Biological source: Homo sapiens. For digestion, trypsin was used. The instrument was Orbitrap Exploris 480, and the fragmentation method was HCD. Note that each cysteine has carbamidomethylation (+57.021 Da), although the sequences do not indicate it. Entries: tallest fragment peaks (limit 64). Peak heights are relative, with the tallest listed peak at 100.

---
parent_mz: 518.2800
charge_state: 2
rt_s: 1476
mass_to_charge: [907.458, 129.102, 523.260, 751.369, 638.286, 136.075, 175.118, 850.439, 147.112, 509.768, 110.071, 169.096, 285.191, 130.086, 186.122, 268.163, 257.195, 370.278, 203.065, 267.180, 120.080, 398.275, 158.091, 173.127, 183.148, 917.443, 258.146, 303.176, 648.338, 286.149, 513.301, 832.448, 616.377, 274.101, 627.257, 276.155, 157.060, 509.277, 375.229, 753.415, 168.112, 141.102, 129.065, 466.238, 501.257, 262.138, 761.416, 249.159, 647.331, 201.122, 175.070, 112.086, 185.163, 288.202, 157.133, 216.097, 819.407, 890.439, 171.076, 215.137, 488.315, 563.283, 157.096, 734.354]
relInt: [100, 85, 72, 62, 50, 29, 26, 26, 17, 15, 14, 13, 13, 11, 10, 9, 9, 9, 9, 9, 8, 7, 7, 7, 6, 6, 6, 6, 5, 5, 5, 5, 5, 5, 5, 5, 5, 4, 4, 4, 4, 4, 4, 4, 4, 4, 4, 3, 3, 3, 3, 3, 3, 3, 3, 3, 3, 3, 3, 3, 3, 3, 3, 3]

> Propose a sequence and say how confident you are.
KGVLDGYGAR (prob. 99%)

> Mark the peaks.
y9 907.46
internal GV-CO 129.10
y5 523.26
y7 751.37
y6 638.29
imm(Y) 136.08
y1 175.12
y8 850.44
parent-NH3^2 509.77
b2-NH3 169.10
b3 285.19
b2 186.12
b3-NH3 268.16
a3 257.20
a4 370.28
b3-H2O 267.18
b4 398.28
y1-NH3 158.09
y3 303.18
y3-NH3 286.15
b5 513.30
parent-H2O^2 509.28
b2-H2O 168.11
internal GA 129.07
y4 466.24
imm(R-NH3) 112.09
y9-NH3 890.44
internal GV 157.10